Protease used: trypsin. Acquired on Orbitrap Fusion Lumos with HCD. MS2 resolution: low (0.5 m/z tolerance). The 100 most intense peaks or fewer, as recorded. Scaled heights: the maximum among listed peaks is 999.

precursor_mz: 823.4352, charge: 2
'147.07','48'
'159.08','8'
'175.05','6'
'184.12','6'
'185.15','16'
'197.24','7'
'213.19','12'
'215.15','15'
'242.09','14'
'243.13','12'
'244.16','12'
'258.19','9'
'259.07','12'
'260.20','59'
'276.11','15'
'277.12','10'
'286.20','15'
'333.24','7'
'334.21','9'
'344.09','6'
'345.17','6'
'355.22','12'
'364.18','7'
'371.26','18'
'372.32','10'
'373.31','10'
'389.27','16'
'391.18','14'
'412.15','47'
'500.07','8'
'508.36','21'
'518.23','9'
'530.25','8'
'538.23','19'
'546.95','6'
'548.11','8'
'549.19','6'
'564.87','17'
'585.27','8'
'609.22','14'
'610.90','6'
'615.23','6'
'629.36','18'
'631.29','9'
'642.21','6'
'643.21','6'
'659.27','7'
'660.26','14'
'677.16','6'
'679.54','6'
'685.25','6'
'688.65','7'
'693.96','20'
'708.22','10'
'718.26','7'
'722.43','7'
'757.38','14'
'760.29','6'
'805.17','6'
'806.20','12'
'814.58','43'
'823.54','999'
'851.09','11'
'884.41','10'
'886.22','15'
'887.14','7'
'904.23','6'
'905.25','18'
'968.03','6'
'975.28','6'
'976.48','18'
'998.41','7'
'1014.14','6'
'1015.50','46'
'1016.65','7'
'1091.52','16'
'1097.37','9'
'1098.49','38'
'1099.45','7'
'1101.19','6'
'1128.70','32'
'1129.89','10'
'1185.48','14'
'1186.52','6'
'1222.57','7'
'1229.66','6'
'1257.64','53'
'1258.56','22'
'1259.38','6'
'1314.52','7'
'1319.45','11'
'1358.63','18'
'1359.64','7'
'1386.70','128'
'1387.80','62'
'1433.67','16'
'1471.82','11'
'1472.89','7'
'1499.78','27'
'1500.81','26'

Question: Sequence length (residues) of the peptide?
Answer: 14 amino acid residues.

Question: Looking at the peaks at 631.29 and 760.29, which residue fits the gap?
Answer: The residue matching the gap of 129.00 is glutamate (E), residue mass 129.04.

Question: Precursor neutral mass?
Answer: In daltons, 1644.856, from (m/z − 1.00728) × 2.

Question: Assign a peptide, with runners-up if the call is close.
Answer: ASTLLRDEELEEIK
Est. probability: 99%
Other contenders: -

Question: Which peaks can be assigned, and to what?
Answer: 147.07 y1 | 159.08 b2 | 242.09 b3-H2O | 260.20 y2 | 355.22 b4-H2O | 371.26 y3-H2O | 373.31 b4 | 389.27 y3 | 508.36 b9++ | 518.23 y4 | 564.87 b10++ | 629.36 b11++ | 631.29 y5 | 757.38 b7 | 760.29 y6 | 814.58 p-H2O++ | 998.41 b9-NH3 | 1015.50 b9 | 1016.65 b9 iso1 | 1128.70 b10 | 1129.89 b10 iso1 | 1229.66 a11 | 1257.64 b11 | 1258.56 b11 iso1 | 1386.70 b12 or y11 | 1471.82 a13 | 1499.78 b13 | 1500.81 b13 iso1

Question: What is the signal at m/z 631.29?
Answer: The ion at m/z 631.29 is y5, corresponding to the last 5 residues (LEEIK), charge 1+.